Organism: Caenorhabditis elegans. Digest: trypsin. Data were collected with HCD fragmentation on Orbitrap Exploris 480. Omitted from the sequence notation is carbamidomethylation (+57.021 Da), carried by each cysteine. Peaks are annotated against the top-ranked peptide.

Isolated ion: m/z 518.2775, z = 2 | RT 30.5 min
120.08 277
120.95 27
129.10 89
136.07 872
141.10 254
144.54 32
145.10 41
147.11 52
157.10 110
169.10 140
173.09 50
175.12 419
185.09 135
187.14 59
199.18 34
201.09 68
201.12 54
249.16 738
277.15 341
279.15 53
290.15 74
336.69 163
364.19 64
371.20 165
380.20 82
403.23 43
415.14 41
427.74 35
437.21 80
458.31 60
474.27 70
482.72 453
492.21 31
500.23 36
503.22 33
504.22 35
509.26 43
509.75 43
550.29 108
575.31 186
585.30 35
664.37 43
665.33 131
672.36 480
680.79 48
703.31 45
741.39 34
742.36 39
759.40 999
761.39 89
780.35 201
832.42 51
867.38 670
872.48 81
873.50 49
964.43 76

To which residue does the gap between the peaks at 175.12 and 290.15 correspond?
The interval measures 115.03 and matches aspartate (D), residue mass 115.03.

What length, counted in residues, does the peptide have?
The peptide is 9 residues long.

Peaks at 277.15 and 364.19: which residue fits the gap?
The separation is 87.04, consistent with serine (S) at residue mass 87.03.

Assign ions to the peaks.
175.12: y1 +R
290.15: y2 +D
403.23: y3 +L
474.27: y4 +A
575.31: y5 +T
672.36: y6 +P
336.69: y6 2+
759.40: y7 +S
380.20: y7 2+
872.48: y8 +L
277.15: b2 +YL
364.19: b3 +S
279.15: y5-H2O 2+
741.39: y7-H2O
742.36: y7-NH3
371.20: y7-H2O 2+
427.74: y8-H2O 2+
249.16: a2
145.10: int(TA-CO)
157.10: int(SP-CO)
173.09: int(TA)
185.09: int(SP)
201.12: int(LS)
136.07: immonium Y

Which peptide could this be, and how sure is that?
#1 YLSPTALDR | 99%